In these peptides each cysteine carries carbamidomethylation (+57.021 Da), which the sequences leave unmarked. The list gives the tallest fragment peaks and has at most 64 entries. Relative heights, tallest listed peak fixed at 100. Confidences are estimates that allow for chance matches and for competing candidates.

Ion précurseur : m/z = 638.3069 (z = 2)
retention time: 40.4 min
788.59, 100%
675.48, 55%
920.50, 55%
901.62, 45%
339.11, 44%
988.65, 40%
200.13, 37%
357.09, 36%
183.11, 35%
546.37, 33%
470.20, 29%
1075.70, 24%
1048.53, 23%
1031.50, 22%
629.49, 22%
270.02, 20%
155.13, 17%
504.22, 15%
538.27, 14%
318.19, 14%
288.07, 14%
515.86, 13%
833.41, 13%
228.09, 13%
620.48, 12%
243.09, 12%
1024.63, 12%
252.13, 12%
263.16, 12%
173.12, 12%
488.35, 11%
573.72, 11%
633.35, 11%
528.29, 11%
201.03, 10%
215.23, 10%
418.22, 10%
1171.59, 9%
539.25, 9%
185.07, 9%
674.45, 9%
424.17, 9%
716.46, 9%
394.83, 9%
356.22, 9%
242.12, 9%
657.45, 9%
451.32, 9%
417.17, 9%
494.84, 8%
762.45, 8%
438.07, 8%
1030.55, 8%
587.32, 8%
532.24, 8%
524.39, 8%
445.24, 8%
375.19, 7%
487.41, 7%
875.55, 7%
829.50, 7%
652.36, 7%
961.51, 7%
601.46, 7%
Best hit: NLQSAEEWYK(+8)
Probability correct: 99%
Formula: C51[13C]6H82N12[15N]2O19
Calculated monoisotopic mass: 1274.6023 Da
Error: -2.4 ppm
Intensity explained: 28%
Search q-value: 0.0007
Measured neutral mass: 1274.599 Da
Order taken from the database: N1-L2
Matched peaks: 155.13 y1, 318.19 y2, 504.22 y3, 633.35 y4, 762.45 y5, 833.41 y6, 417.17 y6++, 920.50 y7, 1048.53 y8, 228.09 b2, 356.22 b3, 1031.50 y8-NH3, 339.11 b3-NH3, 200.13 a2, 629.49 precursor-H2O++

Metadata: Organism: Homo sapiens. Conditions of this sample: strain: HEK293 Flp-In T-REx; material: whole cell lysate; medium: SILAC DMEM high glucose with 10% dialyzed FBS; time: 72 h after siRNA transfection; silac mix: TRABD siRNA versus non-targeting siRNA. The proteins were cleaved with trypsin. Spectra were acquired by HCD fragmentation; the instrument was Orbitrap Ascend. Fragment m/z values are accurate only to about 0.5.